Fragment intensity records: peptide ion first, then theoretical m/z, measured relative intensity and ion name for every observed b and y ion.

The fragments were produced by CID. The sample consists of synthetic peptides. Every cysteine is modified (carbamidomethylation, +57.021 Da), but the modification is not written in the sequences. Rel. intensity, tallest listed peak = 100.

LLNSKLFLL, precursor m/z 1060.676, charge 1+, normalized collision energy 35
341.218 1 b3
392.254 1 y3
428.250 3 b4
505.338 1 y4
556.345 10 b5
633.433 3 y5
669.429 21 b6
720.465 2 y6
816.498 36 b7
834.508 4 y7
929.582 100 b8
947.592 2 y8

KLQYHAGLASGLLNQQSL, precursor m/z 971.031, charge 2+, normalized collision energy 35
347.193 3 y3
370.245 2 b3
475.251 3 y4
533.308 7 b4
535.293 1 b10²⁺
563.804 1 b11²⁺
589.294 12 y5
620.346 4 b12²⁺
670.367 24 b5
676.888 4 b13²⁺
702.378 11 y6
704.881 1 y14²⁺
733.909 9 b14²⁺
741.404 34 b6
786.412 1 y15²⁺
797.939 30 b15²⁺
798.426 19 b7
815.462 3 y7
850.442 6 y16²⁺
861.968 100 b16²⁺
872.484 12 y8
905.484 76 b17²⁺
906.984 9 y17²⁺
911.510 50 b8
959.516 14 y9
982.547 41 b9
1030.553 18 y10
1069.579 27 b10
1126.600 10 b11
1143.637 4 y11
1200.658 15 y12
1239.684 41 b12
1271.695 14 y13
1352.769 62 b13
1408.754 14 y14
1466.811 25 b14
1571.818 9 y15
1594.870 13 b15
1699.876 1 y16
1722.929 1 b16
1812.960 1 y17

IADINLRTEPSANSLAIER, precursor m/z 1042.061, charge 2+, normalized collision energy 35
300.155 1 b3
304.162 1 y2
413.239 1 b4
417.246 1 y3
480.759 1 y9²⁺
488.283 1 y4
513.783 1 b9²⁺
527.282 1 b5
529.285 1 y10²⁺
562.309 1 b10²⁺
593.807 1 y11²⁺
601.367 1 y5
640.366 1 b6
641.344 1 b12²⁺
644.331 1 y12²⁺
688.399 2 y6
698.365 1 b13²⁺
722.381 1 y13²⁺
741.881 2 b14²⁺
778.923 3 y14²⁺
796.468 3 b7
798.423 1 b15²⁺
802.442 2 y7
833.942 1 b16²⁺
835.945 2 y15²⁺
873.479 2 y8
890.484 1 b17²⁺
892.487 100 y16²⁺
897.515 2 b8
950.000 6 y17²⁺
955.005 1 b18²⁺
960.511 1 y9
985.519 1 y18²⁺
1026.558 19 b9
1057.564 32 y10
1123.611 1 b10
1186.606 4 y11
1210.643 1 b11
1281.680 1 b12
1287.654 10 y12
1395.723 1 b13
1443.755 1 y13
1482.755 1 b14
1556.839 1 y14
1595.839 2 b15
1666.876 2 b16
1670.882 1 y15
1779.960 1 b17
1909.003 6 b18

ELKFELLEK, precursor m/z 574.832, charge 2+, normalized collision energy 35
243.134 7 b2
251.665 1 y4²⁺
259.652 1 b4²⁺
276.155 11 y2
316.187 1 y5²⁺
324.174 1 b5²⁺
371.229 3 b3
389.239 12 y3
389.721 12 y6²⁺
437.258 1 b7²⁺
501.779 5 b8²⁺
502.324 27 y4
510.310 48 y8²⁺
518.297 5 b4
631.366 46 y5
647.340 5 b5
760.424 9 b6
778.435 100 y6
873.508 4 b7
906.529 25 y7
1002.551 11 b8
1019.614 1 y8

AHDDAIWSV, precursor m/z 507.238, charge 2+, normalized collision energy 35
205.118 31 y2
220.082 1 b4²⁺
312.143 1 b6²⁺
324.130 1 b3
391.198 55 y3
405.182 7 b7²⁺
439.157 1 b4
448.698 100 b8²⁺
510.194 1 b5
575.319 1 y5
623.278 56 b6
690.346 1 y6
805.373 1 y7
809.358 62 b7
896.390 20 b8